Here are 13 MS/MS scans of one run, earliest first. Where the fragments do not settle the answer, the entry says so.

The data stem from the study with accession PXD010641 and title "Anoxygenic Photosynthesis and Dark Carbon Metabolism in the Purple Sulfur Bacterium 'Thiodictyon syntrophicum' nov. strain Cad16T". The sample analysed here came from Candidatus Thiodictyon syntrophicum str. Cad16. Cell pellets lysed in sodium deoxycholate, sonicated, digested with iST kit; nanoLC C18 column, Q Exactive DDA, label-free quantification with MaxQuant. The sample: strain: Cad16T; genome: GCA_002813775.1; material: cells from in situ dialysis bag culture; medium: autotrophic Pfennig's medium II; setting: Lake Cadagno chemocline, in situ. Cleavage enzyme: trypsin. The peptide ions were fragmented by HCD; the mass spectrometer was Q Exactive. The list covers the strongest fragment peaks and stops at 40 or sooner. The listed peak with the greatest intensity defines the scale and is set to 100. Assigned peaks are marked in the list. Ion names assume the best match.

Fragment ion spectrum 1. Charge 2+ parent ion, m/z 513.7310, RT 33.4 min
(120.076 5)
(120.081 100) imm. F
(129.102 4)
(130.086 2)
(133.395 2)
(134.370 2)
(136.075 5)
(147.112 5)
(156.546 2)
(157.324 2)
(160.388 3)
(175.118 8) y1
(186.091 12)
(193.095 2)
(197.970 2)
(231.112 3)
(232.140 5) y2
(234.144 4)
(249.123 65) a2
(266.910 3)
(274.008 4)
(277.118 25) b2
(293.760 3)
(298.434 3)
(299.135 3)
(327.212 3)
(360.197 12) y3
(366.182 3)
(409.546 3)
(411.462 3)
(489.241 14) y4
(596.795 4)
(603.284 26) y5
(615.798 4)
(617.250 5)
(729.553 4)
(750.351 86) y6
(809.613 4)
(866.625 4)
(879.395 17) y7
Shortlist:
  FEFNEQGR, fairly high, 90%

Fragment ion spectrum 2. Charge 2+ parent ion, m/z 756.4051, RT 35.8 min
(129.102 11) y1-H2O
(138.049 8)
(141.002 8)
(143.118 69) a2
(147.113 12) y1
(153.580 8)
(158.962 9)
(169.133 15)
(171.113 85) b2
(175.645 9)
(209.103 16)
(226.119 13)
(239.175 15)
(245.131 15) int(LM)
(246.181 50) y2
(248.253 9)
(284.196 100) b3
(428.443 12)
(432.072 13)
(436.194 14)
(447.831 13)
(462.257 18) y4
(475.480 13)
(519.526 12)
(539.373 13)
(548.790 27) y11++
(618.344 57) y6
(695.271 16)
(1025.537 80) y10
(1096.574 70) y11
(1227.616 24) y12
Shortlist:
  AVLMAGNVHGVSEVK via the M+1 peak, high, 99%

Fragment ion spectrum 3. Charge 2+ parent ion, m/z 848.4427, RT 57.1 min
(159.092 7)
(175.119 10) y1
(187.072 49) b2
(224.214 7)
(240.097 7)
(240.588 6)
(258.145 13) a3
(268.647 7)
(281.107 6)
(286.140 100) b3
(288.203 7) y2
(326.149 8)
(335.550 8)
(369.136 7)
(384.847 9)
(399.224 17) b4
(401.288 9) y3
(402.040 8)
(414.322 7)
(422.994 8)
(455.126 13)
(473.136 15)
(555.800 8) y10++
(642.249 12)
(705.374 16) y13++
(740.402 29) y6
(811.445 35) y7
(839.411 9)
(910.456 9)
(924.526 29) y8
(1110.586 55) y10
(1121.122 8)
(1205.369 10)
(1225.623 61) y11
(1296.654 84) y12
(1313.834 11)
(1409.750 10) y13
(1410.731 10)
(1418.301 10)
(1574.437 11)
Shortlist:
  GEVIADGELASHDILR via the M+1 peak, high, 99%

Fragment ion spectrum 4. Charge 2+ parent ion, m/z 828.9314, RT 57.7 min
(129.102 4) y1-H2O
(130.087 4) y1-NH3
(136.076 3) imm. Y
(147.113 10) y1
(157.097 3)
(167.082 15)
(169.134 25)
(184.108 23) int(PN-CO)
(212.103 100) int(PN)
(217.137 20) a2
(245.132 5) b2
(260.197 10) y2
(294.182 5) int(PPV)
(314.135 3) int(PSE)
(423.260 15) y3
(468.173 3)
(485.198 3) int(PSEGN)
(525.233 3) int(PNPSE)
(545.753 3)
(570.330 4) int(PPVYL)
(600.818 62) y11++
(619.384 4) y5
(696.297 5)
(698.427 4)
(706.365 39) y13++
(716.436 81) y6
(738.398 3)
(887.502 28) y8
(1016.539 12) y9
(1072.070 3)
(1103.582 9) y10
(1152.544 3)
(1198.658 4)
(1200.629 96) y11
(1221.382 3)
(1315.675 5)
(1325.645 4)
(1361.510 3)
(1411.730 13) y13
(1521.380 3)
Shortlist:
  LMPNPSEGNPPVYLK via the M+1 peak, high, 99%

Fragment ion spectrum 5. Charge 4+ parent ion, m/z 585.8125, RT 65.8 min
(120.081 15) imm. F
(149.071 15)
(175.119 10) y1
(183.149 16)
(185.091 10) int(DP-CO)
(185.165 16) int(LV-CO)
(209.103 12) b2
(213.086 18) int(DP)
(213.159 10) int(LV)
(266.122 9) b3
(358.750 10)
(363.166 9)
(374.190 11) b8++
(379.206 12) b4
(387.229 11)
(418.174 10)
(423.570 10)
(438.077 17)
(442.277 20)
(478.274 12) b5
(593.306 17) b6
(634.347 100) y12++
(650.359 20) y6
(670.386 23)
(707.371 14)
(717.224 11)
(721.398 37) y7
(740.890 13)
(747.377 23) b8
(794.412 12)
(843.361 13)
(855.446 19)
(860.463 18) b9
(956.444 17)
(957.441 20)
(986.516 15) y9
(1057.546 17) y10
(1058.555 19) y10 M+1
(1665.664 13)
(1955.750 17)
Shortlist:
  AHGLVDPGLPDPIAQHAATGVFR via the M+1 peak, high, 99%

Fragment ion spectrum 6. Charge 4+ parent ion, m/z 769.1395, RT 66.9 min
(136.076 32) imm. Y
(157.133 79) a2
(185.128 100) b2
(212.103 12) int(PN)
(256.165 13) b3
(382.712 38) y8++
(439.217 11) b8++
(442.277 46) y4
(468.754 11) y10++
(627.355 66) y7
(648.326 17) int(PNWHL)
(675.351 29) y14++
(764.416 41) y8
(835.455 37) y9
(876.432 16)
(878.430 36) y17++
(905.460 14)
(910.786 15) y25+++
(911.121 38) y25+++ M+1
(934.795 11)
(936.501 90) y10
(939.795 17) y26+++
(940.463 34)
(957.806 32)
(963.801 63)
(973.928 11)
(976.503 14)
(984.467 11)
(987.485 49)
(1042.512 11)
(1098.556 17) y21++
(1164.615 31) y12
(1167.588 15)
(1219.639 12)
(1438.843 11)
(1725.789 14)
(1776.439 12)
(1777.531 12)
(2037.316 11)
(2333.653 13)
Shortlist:
  IAASPNWHLVEVYDQNAEVTAHGGAPIGR via the M+1 peak, fairly high, 90%

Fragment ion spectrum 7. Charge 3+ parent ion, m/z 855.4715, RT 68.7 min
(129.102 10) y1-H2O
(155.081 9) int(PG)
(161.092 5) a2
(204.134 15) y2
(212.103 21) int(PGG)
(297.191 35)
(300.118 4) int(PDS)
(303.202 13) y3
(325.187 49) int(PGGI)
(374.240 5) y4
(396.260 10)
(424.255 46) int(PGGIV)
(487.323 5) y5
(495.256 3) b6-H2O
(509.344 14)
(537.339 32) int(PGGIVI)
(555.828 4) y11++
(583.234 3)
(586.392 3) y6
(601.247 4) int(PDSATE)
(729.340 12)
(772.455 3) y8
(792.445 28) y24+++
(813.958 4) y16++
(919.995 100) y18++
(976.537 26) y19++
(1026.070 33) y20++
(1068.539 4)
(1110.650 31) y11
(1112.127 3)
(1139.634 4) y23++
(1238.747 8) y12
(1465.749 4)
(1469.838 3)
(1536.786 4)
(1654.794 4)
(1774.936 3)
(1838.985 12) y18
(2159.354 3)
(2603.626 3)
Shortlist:
  TSPGGIVIPDSATEKPIQGEVLAVGK via the M+1 peak, high, 99%

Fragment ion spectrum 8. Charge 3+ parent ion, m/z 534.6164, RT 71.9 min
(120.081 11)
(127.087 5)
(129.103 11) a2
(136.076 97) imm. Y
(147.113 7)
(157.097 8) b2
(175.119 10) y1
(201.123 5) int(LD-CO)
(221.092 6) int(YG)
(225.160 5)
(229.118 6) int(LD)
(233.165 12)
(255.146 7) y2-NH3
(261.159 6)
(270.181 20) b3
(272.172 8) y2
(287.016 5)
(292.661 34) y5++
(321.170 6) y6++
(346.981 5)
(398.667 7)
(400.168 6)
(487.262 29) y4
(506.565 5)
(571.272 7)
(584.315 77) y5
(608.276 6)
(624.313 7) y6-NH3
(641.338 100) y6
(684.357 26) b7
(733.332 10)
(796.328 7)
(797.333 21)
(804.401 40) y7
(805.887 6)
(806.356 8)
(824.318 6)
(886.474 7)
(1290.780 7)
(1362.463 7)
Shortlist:
  VGLLDADIYGPSQPR via the M+1 peak, high, 99%

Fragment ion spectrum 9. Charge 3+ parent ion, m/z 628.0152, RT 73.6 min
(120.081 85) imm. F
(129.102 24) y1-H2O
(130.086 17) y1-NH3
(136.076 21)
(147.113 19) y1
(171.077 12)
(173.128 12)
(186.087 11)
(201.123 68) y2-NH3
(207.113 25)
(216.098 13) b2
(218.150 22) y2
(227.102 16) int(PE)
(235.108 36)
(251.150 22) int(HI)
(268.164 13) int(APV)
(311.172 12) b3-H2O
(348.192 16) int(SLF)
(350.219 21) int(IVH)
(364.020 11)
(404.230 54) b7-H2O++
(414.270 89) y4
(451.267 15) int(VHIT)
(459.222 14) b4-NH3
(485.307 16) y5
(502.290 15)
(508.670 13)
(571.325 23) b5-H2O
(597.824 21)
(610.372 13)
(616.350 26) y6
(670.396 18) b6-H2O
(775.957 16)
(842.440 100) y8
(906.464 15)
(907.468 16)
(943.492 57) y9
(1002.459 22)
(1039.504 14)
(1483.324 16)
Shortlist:
  QSLFIVHITPEMAPVAK via the M+1 peak, high, 99%

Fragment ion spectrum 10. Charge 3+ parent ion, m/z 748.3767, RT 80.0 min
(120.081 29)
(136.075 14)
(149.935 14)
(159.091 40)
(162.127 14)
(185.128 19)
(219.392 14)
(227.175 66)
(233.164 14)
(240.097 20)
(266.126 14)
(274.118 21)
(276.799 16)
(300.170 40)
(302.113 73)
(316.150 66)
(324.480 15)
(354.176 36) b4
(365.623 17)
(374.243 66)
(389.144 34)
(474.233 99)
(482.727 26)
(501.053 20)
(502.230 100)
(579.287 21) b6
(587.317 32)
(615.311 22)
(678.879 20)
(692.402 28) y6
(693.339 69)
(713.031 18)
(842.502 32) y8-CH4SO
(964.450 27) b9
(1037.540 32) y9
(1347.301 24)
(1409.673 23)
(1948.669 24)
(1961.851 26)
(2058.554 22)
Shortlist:
  APANPQEQQQLMDVAM[+15.9949]LTLK via the M+1 peak, low, 60%
  APANPQEQQQ[+0.9840]LMDVAM[+15.9949]LTLK, very low, 15%

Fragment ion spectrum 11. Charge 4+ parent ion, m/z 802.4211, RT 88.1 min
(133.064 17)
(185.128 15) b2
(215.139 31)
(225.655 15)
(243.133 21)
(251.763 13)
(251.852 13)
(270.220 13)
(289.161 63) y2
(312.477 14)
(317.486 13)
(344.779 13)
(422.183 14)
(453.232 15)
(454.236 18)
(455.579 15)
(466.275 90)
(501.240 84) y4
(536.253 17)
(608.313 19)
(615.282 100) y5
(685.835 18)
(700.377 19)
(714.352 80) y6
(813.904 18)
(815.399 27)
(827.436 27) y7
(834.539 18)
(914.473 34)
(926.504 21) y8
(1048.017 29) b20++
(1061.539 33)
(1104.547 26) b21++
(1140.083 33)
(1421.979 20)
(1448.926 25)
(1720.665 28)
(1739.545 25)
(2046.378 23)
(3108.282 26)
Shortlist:
  LAAIGDMTSDRN[+0.9840]EHIIALDGIAVIVNPDNR via the M+2 peak, medium, 75%
  LAAIGDMTSDRNEHIIALDGIAVIVNPDNR via the M+3 peak, very low, 15%

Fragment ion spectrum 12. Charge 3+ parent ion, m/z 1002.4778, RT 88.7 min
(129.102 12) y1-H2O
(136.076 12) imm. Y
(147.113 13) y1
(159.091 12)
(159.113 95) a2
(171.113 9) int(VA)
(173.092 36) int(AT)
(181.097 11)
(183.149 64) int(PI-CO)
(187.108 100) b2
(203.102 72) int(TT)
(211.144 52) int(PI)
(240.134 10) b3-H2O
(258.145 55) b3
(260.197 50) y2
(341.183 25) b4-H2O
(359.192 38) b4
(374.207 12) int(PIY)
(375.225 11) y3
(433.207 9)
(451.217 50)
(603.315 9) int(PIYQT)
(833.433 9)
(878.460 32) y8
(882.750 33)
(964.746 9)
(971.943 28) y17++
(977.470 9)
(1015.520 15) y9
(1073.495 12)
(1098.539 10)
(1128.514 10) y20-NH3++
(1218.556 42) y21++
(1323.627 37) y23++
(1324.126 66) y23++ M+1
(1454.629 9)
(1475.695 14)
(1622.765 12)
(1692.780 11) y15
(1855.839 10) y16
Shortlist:
  SVATPIYQTTSYAFDDTQHGADLFDLK via the M+1 peak, fairly high, 90%

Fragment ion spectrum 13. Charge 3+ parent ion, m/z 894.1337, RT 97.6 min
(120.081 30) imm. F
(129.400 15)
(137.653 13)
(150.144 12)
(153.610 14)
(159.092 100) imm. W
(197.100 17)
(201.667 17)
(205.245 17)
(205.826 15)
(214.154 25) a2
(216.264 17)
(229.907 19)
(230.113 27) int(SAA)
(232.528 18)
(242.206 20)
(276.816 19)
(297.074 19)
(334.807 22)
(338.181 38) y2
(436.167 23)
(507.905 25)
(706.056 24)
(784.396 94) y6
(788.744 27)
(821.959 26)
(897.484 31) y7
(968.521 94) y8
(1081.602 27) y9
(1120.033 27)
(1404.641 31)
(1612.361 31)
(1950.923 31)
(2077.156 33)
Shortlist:
  QLLTSAATAGSDPGAAWLALGFLEYR via the M+1 peak, low, 60%